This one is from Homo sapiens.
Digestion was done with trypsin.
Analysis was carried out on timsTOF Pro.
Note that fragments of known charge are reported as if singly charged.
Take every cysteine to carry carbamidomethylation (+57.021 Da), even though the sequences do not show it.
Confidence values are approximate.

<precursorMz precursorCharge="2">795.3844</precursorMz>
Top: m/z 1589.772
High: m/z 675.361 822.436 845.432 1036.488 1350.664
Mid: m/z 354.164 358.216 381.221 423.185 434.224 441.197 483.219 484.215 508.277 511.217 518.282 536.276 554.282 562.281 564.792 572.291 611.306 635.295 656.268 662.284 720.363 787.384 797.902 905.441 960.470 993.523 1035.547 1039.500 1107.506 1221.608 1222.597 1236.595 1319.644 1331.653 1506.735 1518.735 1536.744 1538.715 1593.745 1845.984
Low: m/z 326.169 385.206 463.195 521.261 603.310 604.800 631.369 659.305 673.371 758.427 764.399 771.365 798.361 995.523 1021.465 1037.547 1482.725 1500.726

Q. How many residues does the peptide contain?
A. A total of 13 residues.

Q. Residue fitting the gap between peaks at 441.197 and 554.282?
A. gap=113.085; residue=leucine or isoleucine (L/I); residue mass=113.084

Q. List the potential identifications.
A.
1. [Gln->pyro-Glu]-QEISIMNCLHHPK (99%)

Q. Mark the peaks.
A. y3 at 381.22 | y4 at 518.28 | y5 at 631.37 | y7 at 905.44 | y8 at 1036.49 | y10 at 1236.60 | b3 at 354.16 | b4 at 441.20 | b5 at 554.28 | y11-H2O at 1331.65 | b4-H2O at 423.19 | b5-H2O at 536.28 | a3 at 326.17

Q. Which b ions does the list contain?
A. b3, b4 and b5.

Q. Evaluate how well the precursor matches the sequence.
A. Theoretical m/z = 795.3818, thus error = +3.3 ppm.

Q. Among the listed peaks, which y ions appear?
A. y3, y4, y5, y7, y8 and y10.

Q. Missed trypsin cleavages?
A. The peptide contains none.